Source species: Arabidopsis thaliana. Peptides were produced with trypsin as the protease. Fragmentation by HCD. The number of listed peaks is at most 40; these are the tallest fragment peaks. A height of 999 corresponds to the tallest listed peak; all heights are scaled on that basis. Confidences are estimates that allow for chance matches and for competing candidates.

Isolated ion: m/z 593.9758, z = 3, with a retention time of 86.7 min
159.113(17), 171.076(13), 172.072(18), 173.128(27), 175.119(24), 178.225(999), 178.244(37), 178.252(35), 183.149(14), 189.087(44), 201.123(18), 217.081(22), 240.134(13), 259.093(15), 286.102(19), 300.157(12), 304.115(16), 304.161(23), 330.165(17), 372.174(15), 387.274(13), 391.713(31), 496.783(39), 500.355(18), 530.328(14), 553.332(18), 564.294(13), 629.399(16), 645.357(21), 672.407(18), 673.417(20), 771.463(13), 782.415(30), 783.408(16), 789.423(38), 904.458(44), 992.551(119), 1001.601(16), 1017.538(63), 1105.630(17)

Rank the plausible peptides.
SESLEEIPIHDELIR
How sure: near certain, 99%
Runners-up: none close

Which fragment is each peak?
[(175.119, "y1+"), (189.087, "a2+"), (217.081, "b2+"), (286.102, "b3-H2O+"), (304.115, "b3+"), (330.165, "internal-ESL"), (372.174, "internal-LEE"), (391.713, "y6++"), (496.783, "y8++"), (530.328, "y4+"), (553.332, "y9++"), (645.357, "y5+"), (782.415, "y6+"), (992.551, "y8+"), (1105.630, "y9+")]

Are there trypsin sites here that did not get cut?
No missed sites.

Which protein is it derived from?
(thale cress) hypothetical protein (AT9943_LOCUS8862, A0A7G2EFB2), residues 385 to 399 (shared; other genes: 4).

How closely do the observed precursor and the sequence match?
The expected m/z is 593.9756, making the error +0.3 ppm.